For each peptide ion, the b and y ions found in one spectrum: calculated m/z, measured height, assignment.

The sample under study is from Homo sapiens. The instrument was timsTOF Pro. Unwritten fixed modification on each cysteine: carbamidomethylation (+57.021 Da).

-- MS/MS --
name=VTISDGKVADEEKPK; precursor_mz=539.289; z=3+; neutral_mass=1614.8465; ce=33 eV
# Ion m/z, Abund, label
244.166, 43, y2
372.261, 85, y3
501.303, 32, y4
522.290, 33, y9++
608.314, 55, y11++
630.346, 43, y5
651.830, 71, y12++
701.383, 38, b7
708.372, 100, y13++
745.373, 47, y6
758.896, 27, y14++
816.410, 29, y7
915.478, 21, y8
1043.573, 39, y9
1302.654, 59, y12

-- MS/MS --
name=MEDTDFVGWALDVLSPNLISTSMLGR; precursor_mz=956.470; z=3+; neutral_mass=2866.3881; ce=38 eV
# Ion m/z, Abund, label
345.224, 58, y3
376.117, 18, b3
476.265, 66, y4
563.297, 65, y5
594.824, 100, y11++
638.340, 92, y12++
664.345, 59, y6
744.416, 49, y14++
751.377, 43, y7
838.329, 67, b7
858.472, 83, y16++
864.461, 60, y8
893.990, 78, y17++
895.350, 38, b8
1065.075, 89, y20++
1081.430, 18, b9
1091.588, 36, y10
1152.467, 36, b10
1188.641, 37, y11
1265.551, 18, b11
1275.673, 53, y12
1388.757, 35, y13

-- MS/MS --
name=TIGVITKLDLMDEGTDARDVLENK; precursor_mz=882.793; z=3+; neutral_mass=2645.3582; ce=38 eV
# Ion m/z, Abund, label
371.229, 83, b4
472.762, 82, y8++
484.313, 56, b5
530.275, 95, y9++
585.361, 6, b6
593.349, 53, b11++
609.310, 78, y11++
673.831, 57, y12++
731.344, 61, y13++
826.540, 37, b8
873.479, 34, y7
887.451, 71, b17++
910.920, 66, y16++
944.516, 56, y8
967.462, 78, y17++
1031.510, 51, y18++
1059.543, 30, y9
1082.034, 35, y19++
1129.091, 42, b21++
1138.576, 69, y20++
1216.620, 100, y22++
1217.612, 61, y11
1250.634, 99, b23++
1300.718, 19, b12
1461.682, 33, y13

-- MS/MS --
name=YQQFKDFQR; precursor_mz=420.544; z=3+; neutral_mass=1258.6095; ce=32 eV
# Ion m/z, Abund, label
347.188, 29, y5++
450.246, 100, y3
565.273, 57, y4
693.368, 60, y5
840.436, 45, y6
968.495, 52, y7

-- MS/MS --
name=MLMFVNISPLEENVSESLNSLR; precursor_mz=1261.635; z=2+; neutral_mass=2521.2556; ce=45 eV
# Ion m/z, Abund, label
376.172, 90, b3
489.278, 72, y4
622.309, 87, b5
689.394, 61, y6
736.352, 100, b6
849.436, 59, b7
905.469, 72, y8
936.468, 74, b8
1033.521, 95, b9
1118.580, 38, y10
1247.623, 79, y11

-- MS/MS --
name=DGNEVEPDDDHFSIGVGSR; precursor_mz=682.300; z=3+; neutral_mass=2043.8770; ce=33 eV
# Ion m/z, Abund, label
416.141, 52, b4
475.262, 41, y5
480.257, 6, y9++
515.210, 44, b5
595.283, 48, y11++
652.797, 32, y12++
675.378, 31, y7
701.323, 64, y13++
765.845, 44, y14++
814.329, 100, b15++
815.379, 53, y15++
822.447, 32, y8
879.900, 73, y16++
959.506, 48, y9
1401.639, 49, y13

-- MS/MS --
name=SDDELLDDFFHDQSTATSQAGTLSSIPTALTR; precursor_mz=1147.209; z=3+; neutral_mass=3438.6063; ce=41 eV
# Ion m/z, Abund, label
389.251, 57, y3
447.136, 49, b4
560.220, 48, b5
561.336, 49, y5
658.388, 61, y6
673.304, 46, b6
771.472, 42, y7
802.436, 32, y16++
837.955, 42, y17++
858.504, 5, y8
903.358, 27, b8
918.882, 42, b16++
931.995, 73, y19++
945.536, 100, y9
969.405, 70, b17++
1058.620, 17, y10
1076.951, 37, b19++
1112.469, 30, b20++
1122.067, 31, y22++
1140.980, 36, b21++
1159.668, 57, y11
1191.504, 39, b22++
1216.690, 11, y12
1248.046, 22, b23++
1287.727, 34, y13
1291.562, 35, b24++
1391.620, 36, b26++
1415.785, 11, y14

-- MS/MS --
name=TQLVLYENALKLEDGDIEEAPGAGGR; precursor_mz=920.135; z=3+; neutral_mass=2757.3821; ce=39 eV
# Ion m/z, Abund, label
230.114, 37, b2
289.162, 42, y3
343.198, 45, b3
442.266, 37, b4
478.743, 10, y10++
514.273, 56, y6
555.350, 33, b5
585.310, 21, y7
714.353, 32, y8
718.413, 50, b6
807.392, 65, y16++
843.396, 38, y9
844.449, 45, b15++
847.456, 23, b7
863.934, 41, y17++
899.453, 32, y18++
901.962, 31, b16++
956.474, 47, y19++
956.480, 20, y10
961.499, 49, b8
1020.995, 44, y20++
1032.536, 23, b9
1071.506, 34, y11
1087.547, 11, b19++
1102.527, 100, y21++
1128.528, 19, y12
1159.069, 49, y22++
1208.603, 35, y23++
1265.145, 33, y24++

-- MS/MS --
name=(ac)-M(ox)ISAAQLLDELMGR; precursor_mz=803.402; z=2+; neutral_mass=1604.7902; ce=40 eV
# Ion m/z, Abund, label
232.140, 62, y2
303.137, 52, b2
363.181, 39, y3
390.169, 67, b3
461.206, 82, b4
476.265, 38, y4
532.244, 53, b5
605.308, 40, y5
660.302, 44, b6
720.334, 60, y6
773.386, 25, b7
833.419, 68, y7
946.503, 100, y8
1074.561, 36, y9
1145.598, 89, y10
1216.635, 24, y11
1303.667, 43, y12

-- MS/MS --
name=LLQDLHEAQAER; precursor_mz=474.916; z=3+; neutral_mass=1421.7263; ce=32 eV
# Ion m/z, Abund, label
420.702, 100, y7++
574.294, 36, y5
703.337, 55, y6
840.396, 55, y7
953.480, 27, y8
1068.507, 41, y9

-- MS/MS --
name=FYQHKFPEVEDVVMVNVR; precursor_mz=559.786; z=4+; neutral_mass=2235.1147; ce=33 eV
# Ion m/z, Abund, label
388.230, 30, y3
487.299, 100, y4
530.776, 24, y9++
539.261, 52, b8++
618.339, 72, y5
704.352, 17, b5
710.830, 53, b11++
717.408, 49, y6
760.364, 32, b12++
1077.515, 29, b8
1176.584, 29, b9

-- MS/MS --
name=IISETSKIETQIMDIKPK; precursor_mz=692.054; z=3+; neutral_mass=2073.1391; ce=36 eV
# Ion m/z, Abund, label
372.261, 65, y3
485.345, 40, y4
544.298, 50, b5
600.372, 38, y5
731.412, 40, y6
765.932, 100, y13++
816.455, 62, y14++
844.496, 50, y7
915.998, 95, b16++
924.493, 34, y16++
972.555, 56, y8
981.035, 71, y17++
1102.599, 66, b10